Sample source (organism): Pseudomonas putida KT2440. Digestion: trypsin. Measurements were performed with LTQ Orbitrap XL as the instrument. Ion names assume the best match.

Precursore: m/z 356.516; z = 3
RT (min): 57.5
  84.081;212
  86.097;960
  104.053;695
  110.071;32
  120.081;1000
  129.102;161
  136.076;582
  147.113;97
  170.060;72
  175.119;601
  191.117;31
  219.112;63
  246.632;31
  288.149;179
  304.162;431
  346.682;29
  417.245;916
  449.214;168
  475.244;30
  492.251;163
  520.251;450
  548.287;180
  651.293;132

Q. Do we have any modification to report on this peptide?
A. No reportable modification.

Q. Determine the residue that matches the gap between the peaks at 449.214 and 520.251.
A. They sit 71.037 apart, and that matches alanine (A) (residue mass 71.037).

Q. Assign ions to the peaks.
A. [(175.119, "y_1"), (304.162, "y_2"), (417.245, "y_3"), (548.287, "y_4"), (449.214, "b_3"), (520.251, "b_4"), (651.293, "b_5"), (86.097, "immonium L/I"), (104.053, "immonium M"), (136.076, "immonium Y")]

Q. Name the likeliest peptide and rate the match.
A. YREAMLER
ID confidence: almost certain, 99%

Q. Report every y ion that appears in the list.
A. y1, y2, y3 and y4.

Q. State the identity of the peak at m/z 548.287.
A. It is y_4 at m/z 548.287: the last 4 residues (MLER), charge 1+.

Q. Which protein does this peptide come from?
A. 3,4-dihydroxy-2-butanone 4-phosphate synthase (ribB, Q88QG4), residues 204 to 211.